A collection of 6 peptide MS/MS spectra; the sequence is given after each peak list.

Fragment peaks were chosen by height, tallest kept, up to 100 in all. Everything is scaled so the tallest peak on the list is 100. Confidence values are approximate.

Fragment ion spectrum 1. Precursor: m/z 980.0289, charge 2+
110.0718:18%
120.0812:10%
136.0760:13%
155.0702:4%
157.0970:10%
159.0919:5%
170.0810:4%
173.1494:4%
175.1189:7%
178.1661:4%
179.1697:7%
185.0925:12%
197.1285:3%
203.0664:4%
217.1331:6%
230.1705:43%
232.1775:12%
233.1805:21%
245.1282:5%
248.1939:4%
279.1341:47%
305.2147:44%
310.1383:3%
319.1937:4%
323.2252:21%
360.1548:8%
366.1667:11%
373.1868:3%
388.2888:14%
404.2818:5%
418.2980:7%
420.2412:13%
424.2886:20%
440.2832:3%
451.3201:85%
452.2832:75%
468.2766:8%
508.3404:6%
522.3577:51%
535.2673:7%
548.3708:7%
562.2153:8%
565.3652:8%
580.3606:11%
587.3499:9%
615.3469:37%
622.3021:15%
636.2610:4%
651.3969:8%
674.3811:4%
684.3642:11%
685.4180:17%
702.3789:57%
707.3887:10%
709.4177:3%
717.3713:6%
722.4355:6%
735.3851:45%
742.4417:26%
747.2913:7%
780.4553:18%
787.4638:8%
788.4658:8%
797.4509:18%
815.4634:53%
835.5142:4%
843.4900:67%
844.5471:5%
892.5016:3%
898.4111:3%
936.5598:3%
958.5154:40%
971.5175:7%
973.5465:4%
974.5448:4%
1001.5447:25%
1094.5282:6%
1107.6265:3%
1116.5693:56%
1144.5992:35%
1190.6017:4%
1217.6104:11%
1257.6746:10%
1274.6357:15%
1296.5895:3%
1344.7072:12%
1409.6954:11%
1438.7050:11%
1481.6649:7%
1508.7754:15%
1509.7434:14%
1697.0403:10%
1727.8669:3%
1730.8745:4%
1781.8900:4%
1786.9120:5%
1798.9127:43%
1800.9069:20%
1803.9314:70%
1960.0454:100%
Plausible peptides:
* (+304.21)-FYSLWDTGYAK(+304.21)	99%
PTMs: a TMTpro tag on the N-terminus and a TMTpro tag on K11
Chemical formula: C82[13C]14H137N15[15N]4O24
Explained intensity: 50%
Organism: Python bivittatus
Assignments: y1 = 451.3201 | y2 = 522.3577 | y3 = 685.4180 | y4 = 742.4417 | y5 = 843.4900 | y6 = 958.5154 | y7 = 1144.5992 | y8 = 1257.6746 | y9 = 1344.7072 | b1 = 452.2832 | b2 = 615.3469 | b3 = 702.3789 | b4 = 815.4634 | b5 = 1001.5447 | b6 = 1116.5693 | b7 = 1217.6104 | b8 = 1274.6357 | b3-H2O = 684.3642 | b4-H2O = 797.4509 | a1 = 424.2886 | a2 = 587.3499 | a3 = 674.3811 | a4 = 787.4638 | a5 = 973.5465 | precursor-NH3++ = 971.5175 | Imm-F = 120.0812 | Imm-Y = 136.0760 | Imm-W = 159.0919 | cleaved tag = 305.2147 | a4 isotope = 788.4658 | a5 isotope = 974.5448

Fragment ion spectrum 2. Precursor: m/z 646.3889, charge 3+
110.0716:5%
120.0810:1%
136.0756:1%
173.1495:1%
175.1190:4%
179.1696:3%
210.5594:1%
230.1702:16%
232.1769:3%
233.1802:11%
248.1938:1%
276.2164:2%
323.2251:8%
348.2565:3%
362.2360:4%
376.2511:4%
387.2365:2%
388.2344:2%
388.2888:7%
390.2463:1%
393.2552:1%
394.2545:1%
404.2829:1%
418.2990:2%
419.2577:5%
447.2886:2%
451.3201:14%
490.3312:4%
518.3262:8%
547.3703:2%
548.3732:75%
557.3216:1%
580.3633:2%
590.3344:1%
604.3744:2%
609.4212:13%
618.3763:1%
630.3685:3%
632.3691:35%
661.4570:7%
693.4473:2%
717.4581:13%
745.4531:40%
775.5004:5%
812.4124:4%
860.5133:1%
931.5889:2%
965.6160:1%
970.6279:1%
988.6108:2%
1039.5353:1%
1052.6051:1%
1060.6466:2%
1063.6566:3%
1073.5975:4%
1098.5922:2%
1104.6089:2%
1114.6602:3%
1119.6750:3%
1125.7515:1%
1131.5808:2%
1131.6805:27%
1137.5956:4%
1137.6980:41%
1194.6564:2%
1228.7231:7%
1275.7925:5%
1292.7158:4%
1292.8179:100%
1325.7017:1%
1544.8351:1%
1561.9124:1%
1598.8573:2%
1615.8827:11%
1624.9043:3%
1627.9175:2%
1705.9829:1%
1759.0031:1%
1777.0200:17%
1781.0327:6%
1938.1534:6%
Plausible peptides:
* (+304.21)-AASYDK(+304.21)LEK(+304.21)	90%
PTMs: a TMTpro tag on the N-terminus, a TMTpro tag on K6 and a TMTpro tag on K9
Chemical formula: C69[13C]21H148N14[15N]6O25
Explained intensity: 6%
Organism: Python bivittatus
Assignments: y1 = 451.3201 | y2 = 580.3633 | y3 = 693.4473 | y4 = 1125.7515 | y8 = 1561.9124 | b1 = 376.2511 | b2 = 447.2886 | b5 = 812.4124 | a1 = 348.2565 | Imm-Y = 136.0756

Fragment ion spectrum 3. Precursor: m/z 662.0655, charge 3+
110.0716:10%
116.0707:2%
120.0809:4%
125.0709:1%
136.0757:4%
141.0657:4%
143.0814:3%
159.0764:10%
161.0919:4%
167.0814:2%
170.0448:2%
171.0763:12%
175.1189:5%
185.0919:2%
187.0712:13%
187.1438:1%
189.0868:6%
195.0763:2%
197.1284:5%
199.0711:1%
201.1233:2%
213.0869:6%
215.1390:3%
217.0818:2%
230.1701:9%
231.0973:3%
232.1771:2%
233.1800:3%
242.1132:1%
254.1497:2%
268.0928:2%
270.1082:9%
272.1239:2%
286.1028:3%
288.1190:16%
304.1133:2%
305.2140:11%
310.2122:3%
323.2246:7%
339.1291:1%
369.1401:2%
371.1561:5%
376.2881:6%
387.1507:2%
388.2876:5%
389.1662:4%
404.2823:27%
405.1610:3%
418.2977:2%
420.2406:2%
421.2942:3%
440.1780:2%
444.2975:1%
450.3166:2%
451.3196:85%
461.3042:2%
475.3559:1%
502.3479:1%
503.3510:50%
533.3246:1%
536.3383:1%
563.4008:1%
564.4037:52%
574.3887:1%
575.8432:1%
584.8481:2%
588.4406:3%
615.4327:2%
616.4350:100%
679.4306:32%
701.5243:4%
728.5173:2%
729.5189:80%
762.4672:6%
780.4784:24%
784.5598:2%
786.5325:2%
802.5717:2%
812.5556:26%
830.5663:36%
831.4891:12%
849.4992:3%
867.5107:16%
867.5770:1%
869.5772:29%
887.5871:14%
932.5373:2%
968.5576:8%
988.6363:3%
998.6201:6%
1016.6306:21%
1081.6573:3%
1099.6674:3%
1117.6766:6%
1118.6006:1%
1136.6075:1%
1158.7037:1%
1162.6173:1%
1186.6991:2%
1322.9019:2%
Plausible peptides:
* (+304.21)-VVLLTGETSTDLK(+304.21)	99%
PTMs: a TMTpro tag on the N-terminus and a TMTpro tag on K13
Chemical formula: C76[13C]14H156N16[15N]4O28
Explained intensity: 84%
Organism: Python bivittatus
Assignments: y1 = 451.3196 | y2 = 564.4037 | y3 = 679.4306 | y4 = 780.4784 | y5 = 867.5107 | y6 = 968.5576 | b1 = 404.2823 | b2 = 503.3510 | b3 = 616.4350 | b4 = 729.5189 | b5 = 830.5663 | b6 = 887.5871 | b7 = 1016.6306 | b8 = 1117.6766 | y4-H2O = 762.4672 | y5-H2O = 849.4992 | y8-H2O = 1136.6075 | b5-H2O = 812.5556 | b6-H2O = 869.5772 | b7-H2O = 998.6201 | b8-H2O = 1099.6674 | b9-H2O = 1186.6991 | a1 = 376.2881 | a2 = 475.3559 | a3 = 588.4406 | a4 = 701.5243 | a5 = 802.5717 | a7 = 988.6363 | int. TG-H2O = 141.0657 | int. TG = 159.0764 | int. TS-CO = 161.0919 | int. TS-H2O = 171.0763 | int. GE = 187.0712 | int. LT-CO = 187.1438 | int. TS = 189.0868 | int. LT-H2O = 197.1284 | int. TD-H2O = 199.0711 | int. ET-H2O = 213.0869 | int. LT = 215.1390 | int. TD = 217.0818 | int. ET = 231.0973 | int. TGE-H2O = 270.1082 | int. STD-H2O = 286.1028 | int. TGE = 288.1190 | int. STD = 304.1133 | int. TGET = 389.1662 | int. TSTD = 405.1610 | cleaved tag = 305.2140

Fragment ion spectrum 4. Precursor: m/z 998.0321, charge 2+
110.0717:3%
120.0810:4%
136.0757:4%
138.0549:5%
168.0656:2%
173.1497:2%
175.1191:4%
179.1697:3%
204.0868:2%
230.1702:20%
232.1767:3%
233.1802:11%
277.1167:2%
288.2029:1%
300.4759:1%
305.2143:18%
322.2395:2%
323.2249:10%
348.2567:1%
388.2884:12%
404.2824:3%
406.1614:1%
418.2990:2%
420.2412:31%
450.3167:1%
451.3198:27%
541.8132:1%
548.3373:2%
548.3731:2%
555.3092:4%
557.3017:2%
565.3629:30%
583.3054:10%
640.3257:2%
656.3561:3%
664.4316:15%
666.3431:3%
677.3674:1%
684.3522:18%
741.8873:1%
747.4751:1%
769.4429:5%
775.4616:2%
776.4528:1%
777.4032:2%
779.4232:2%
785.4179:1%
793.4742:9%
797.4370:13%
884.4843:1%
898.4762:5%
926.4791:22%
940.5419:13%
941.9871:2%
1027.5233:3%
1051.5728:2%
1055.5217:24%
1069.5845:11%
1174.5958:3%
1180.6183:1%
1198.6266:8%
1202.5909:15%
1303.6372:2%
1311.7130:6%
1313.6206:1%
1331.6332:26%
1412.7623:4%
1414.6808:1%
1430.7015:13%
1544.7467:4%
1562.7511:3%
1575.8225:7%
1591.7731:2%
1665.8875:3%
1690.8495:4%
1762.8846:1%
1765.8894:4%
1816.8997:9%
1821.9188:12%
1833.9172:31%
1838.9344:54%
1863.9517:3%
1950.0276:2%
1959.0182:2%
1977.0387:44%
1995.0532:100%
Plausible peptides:
* (+304.21)-DYTLEEFEVNK(+304.21)	99%
PTMs: a TMTpro tag on the N-terminus and a TMTpro tag on K11
Chemical formula: C78[13C]14H141N15[15N]4O29
Explained intensity: 62%
Organism: Python bivittatus
Assignments: y1 = 451.3198 | y2 = 565.3629 | y3 = 664.4316 | y4 = 793.4742 | y5 = 940.5419 | y6 = 1069.5845 | y7 = 1198.6266 | y8 = 1311.7130 | y8++ = 656.3561 | y9 = 1412.7623 | y10 = 1575.8225 | b1 = 420.2412 | b2 = 583.3054 | b3 = 684.3522 | b4 = 797.4370 | b5 = 926.4791 | b6 = 1055.5217 | b7 = 1202.5909 | b8 = 1331.6332 | b9 = 1430.7015 | b10 = 1544.7467 | y2-NH3 = 548.3373 | y4-H2O = 775.4616 | y4-NH3 = 776.4528 | y6-H2O = 1051.5728 | y7-H2O = 1180.6183 | b3-H2O = 666.3431 | b4-H2O = 779.4232 | b8-H2O = 1313.6206 | a2 = 555.3092 | a4 = 769.4429 | a6 = 1027.5233 | a7 = 1174.5958 | a8 = 1303.6372 | precursor = 1995.0532 | int. EF = 277.1167 | int. EEF = 406.1614 | Imm-F = 120.0810 | Imm-Y = 136.0757 | cleaved tag = 305.2143

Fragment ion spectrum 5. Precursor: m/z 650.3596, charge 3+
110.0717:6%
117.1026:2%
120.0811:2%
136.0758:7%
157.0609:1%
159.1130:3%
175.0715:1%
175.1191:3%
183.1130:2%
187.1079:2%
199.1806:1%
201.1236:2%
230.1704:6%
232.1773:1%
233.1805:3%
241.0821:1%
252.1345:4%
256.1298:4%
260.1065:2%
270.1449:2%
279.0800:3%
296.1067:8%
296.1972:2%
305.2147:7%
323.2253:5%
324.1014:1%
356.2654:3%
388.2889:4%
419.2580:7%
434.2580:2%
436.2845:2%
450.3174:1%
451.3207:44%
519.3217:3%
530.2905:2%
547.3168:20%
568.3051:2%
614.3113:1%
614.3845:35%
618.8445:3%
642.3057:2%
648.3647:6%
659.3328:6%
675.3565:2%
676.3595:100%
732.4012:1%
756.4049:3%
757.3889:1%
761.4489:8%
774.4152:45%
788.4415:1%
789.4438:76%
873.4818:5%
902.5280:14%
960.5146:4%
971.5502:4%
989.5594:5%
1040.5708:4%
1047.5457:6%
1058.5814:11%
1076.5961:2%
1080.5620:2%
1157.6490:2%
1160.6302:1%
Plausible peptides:
* (+304.21)-NQEIISSVC(+57.02)YK(+304.21)	99%
PTMs: a TMTpro tag on the N-terminus, carbamidomethylation on C9 and a TMTpro tag on K11
Chemical formula: C73[13C]14H143N17[15N]4O26S
Explained intensity: 86%
Organism: Python bivittatus
Assignments: y1 = 451.3207 | y2 = 614.3845 | y3 = 774.4152 | y4 = 873.4818 | y5 = 960.5146 | y6 = 1047.5457 | y7 = 1160.6302 | b1 = 419.2580 | b2 = 547.3168 | b3 = 676.3595 | b4 = 789.4438 | b5 = 902.5280 | b6 = 989.5594 | b7 = 1076.5961 | y3-H2O = 756.4049 | y3-NH3 = 757.3889 | b2-NH3 = 530.2905 | b3-NH3 = 659.3328 | b6-H2O = 971.5502 | b7-H2O = 1058.5814 | b8-H2O = 1157.6490 | a2 = 519.3217 | a3 = 648.3647 | a4 = 761.4489 | int. SS-H2O = 157.0609 | int. SV-CO = 159.1130 | int. SS = 175.0715 | int. IS-H2O = 183.1130 | int. SV = 187.1079 | int. IS = 201.1236 | int. VC(+57.02) = 260.1065 | int. C(+57.02)Y-CO = 296.1067 | int. C(+57.02)Y = 324.1014 | Imm-Y = 136.0758 | cleaved tag = 305.2147

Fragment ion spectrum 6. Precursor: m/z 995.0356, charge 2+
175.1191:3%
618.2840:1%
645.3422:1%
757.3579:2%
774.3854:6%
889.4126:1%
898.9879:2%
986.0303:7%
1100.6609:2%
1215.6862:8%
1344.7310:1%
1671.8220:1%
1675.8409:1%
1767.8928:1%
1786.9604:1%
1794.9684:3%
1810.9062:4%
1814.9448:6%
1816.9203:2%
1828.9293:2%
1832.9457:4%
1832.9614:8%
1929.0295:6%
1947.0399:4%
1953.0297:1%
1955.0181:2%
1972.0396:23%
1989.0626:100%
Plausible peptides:
* (+304.21)-YK(+304.21)AEDEANRER	90%
PTMs: a TMTpro tag on the N-terminus and a TMTpro tag on K2
Chemical formula: C72[13C]14H139N21[15N]4O28
Explained intensity: 68%
Organism: Python bivittatus
Assignments: y1 = 175.1191 | y5 = 645.3422 | y6 = 774.3854 | y7 = 889.4126 | b4 = 1100.6609 | b5 = 1215.6862 | b6 = 1344.7310 | b10 = 1814.9448 | y6-NH3 = 757.3579 | a10 = 1786.9604 | precursor-H2O++ = 986.0303 | precursor = 1989.0626

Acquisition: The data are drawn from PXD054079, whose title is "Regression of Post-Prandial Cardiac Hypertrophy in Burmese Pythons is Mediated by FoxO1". Derived from Python bivittatus. For digestion, trypsin was used. MS used: Q Exactive HF-X. Note that fragments of known charge are reported as if singly charged.